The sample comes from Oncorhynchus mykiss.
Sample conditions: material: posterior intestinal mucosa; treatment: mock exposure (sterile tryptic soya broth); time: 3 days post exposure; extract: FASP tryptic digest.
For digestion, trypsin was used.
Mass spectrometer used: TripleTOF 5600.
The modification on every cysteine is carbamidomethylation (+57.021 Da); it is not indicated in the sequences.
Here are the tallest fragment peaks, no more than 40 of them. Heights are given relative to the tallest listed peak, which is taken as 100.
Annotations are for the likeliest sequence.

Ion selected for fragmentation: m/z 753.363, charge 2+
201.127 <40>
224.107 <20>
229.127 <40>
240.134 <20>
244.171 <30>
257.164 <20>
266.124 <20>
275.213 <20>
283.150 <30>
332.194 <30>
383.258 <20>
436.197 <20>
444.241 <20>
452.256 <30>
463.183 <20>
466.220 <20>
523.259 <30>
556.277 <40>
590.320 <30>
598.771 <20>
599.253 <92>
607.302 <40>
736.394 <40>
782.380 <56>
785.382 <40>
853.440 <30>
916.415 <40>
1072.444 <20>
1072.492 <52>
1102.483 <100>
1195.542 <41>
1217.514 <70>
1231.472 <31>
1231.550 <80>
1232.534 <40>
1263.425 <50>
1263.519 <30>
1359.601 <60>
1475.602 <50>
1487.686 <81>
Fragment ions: {"275.213": "y2 +KK", "590.320": "y5 +GEE", "785.382": "b7", "916.415": "b8 +M", "1102.483": "b10 +GE", "1231.550": "b11 +E", "1359.601": "b12 +K", "201.127": "a2"}
Best match: DLVGRDEMGEEKK
Confidence: fairly confident
Other candidates: none found
Chemical formula: C61H104N18O24S | Theoretical neutral mass: 1504.7192 Da | Explained intensity: 26% | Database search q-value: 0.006 | Order taken from the database: D1-E7, G9-E10